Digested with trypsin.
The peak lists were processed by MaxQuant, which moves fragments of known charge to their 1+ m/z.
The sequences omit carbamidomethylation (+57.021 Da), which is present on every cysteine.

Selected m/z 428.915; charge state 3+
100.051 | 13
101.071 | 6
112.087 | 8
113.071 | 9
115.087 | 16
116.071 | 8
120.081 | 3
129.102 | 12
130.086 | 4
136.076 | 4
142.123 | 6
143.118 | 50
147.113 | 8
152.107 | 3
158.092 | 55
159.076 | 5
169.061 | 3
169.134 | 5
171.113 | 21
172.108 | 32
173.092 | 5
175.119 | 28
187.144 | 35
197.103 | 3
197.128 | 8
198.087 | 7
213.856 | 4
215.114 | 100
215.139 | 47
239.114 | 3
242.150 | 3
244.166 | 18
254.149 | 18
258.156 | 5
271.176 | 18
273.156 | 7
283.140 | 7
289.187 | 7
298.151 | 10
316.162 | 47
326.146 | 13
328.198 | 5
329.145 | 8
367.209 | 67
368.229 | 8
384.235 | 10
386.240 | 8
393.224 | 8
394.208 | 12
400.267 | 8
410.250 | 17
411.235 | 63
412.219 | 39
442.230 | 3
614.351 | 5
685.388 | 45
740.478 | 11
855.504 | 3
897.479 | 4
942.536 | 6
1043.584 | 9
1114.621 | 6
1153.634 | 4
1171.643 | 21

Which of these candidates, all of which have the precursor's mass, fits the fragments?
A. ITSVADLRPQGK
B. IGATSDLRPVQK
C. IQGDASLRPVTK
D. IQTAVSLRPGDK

Pick B, IGATSDLRPVQK. The b and y ions that match come to 3 for A, 9 for B, 4 for C and 6 for D.

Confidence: confident, 99%
Fragment annotation:
| m/z | ion |
|---|---|
| 147.113 | y_1 |
| 740.478 | y_6 |
| 855.504 | y_7 |
| 942.536 | y_8 |
| 1043.584 | y_9 |
| 1114.621 | y_10 |
| 1171.643 | y_11 |
| 171.113 | b_2 |
| 242.150 | b_3 |
| 129.102 | y_1-18 |
| 130.086 | y_1-17 |
| 1153.634 | y_11-18 |
| 412.219 | b_5-18 |
| 143.118 | a_2 |
| 101.071 | immonium Q |
| 112.087 | immonium R-17 |